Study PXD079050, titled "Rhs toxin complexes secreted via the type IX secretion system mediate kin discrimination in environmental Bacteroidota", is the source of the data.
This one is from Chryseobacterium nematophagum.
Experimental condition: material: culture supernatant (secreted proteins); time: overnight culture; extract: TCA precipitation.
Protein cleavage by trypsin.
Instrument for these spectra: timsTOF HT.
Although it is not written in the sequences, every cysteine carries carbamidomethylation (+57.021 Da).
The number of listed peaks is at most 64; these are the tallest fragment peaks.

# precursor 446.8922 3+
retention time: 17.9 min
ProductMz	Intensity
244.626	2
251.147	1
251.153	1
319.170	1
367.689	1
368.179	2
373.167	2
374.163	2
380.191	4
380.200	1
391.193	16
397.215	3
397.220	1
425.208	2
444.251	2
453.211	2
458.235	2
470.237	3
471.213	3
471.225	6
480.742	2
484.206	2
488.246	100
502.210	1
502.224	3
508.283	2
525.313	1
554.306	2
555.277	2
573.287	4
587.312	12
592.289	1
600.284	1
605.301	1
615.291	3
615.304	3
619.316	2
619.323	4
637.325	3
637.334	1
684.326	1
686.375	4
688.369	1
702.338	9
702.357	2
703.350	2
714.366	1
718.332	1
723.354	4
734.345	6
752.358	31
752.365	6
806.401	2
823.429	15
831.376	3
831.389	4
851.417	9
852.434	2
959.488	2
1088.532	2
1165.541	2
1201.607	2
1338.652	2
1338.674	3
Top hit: YLPGGVDEYIGR
Certainty: 35%
Next best: YLPGGDVEYIGR - 15%
Labelled peaks for the first candidate: y5++ 319.170, b5-H2O 470.237, b5 488.246, y4 508.283, b6 587.312, y5-H2O 619.323, y5 637.334, b7-H2O 684.326, b7 702.338, y6-H2O 734.345, y6 752.358, b8 831.389, y7 851.417, parent 1338.652